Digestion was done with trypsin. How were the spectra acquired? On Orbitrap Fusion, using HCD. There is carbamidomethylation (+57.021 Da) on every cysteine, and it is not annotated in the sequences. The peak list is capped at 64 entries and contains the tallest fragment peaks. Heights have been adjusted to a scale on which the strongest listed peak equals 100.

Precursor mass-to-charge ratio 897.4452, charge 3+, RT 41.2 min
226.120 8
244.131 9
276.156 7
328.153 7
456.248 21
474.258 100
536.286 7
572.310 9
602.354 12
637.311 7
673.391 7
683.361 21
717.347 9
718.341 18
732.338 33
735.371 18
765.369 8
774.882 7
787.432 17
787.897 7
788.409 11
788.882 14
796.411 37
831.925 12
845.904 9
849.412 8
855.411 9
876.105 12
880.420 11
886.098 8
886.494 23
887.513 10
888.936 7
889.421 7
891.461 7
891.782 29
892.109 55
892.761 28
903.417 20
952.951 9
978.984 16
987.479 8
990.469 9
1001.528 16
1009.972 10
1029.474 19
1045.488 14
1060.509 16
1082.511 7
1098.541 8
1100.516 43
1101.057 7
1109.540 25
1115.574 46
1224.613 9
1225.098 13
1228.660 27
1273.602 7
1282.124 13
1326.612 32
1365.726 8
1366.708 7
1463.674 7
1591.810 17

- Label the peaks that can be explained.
  276.156 (y2 +EK), 474.258 (y4 +PT), 602.354 (y5 +K), 673.391 (y6 +A), 787.432 (y7 +N), 886.494 (y8 +V), 1001.528 (y9 +D), 1115.574 (y10 +N), 1228.660 (y11 +L), 1365.726 (y12 +H), 683.361 (y12++), 1591.810 (y14 +PE), 796.411 (y14++), 831.925 (y15++ +A), 978.984 (y17++ +YM), 1060.509 (y18++ +Y), 1224.613 (y22++), 456.248 (y4-H2O), 1098.541 (y10-NH3), 787.897 (y14-NH3++), 888.936 (y16-NH3++), 226.120 (b2-NH3), 880.420 (b8-NH3), 1082.511 (b10-NH3), 1100.516 (b20-NH3++), 891.782 (p-NH3+++), 328.153 (int. PTE), 892.109 (p-NH3+++ M+1)

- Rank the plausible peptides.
  1. KNGGTLYYMAPEHLNDVNAKPTEK (very likely, 90%)

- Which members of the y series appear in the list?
  y2, y4, y5, y6, y7, y8, y9, y10, y11, y12, y14, y15, y17, y18 and y22.

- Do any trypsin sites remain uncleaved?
  After K1; 1 in total.

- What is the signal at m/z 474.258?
  The ion y4 accounts for m/z 474.258: the last 4 residues (PTEK), charge 1+.

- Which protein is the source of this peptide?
  Receptor-interacting serine/threonine-protein kinase 1 (RIPK1, Q13546), residues 185 to 208.